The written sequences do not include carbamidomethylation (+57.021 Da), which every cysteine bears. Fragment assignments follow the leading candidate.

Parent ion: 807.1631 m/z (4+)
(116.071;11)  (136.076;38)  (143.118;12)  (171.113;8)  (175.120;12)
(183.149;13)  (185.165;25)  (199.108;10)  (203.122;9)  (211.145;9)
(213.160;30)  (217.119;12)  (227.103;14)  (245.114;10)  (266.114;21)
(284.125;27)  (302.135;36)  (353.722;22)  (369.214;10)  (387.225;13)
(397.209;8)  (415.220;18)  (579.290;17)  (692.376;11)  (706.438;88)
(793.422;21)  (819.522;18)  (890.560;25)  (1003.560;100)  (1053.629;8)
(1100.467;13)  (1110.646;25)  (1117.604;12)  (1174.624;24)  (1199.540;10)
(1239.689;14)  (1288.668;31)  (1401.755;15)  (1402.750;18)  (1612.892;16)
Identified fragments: 175.120 (y_1 +R); 706.438 (y_6); 353.722 (y_6²⁺); 819.522 (y_7 +L); 890.560 (y_8 +A); 1053.629 (y_9 +Y); 1110.646 (y_10 +G); 1239.689 (y_11 +E); 1402.750 (y_12 +Y); 1612.892 (y_14 +PI); 245.114 (b_2 +(+42.01)-TT); 302.135 (b_3 +G); 415.220 (b_4 +I); 227.103 (b_2-H2O); 284.125 (b_3-H2O); 397.209 (b_4-H2O); 116.071 (a_1); 217.119 (a_2); 387.225 (a_4); 143.118 (internal-GI-CO); 171.113 (internal-GI); 183.149 (internal-PI-CO); 185.165 (internal-IV-CO); 211.145 (internal-PI); 213.160 (internal-IV); 136.076 (immonium Y)
Ranked matches:
* (+42.01)-TTGIVMDSGDGVTHTVPIYEGYALPHAILR	0.40

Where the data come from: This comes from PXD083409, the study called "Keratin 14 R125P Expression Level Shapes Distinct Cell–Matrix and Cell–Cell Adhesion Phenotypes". Organism(s): Homo sapiens. Sample conditions: material: integrin adhesion complexes from keratinocytes; time: 72 h culture; extract: DTBP-crosslinked integrin adhesion complex isolation, in-gel trypsin digestion. Enzyme used for proteolysis: trypsin. Analysis was carried out on Q Exactive HF.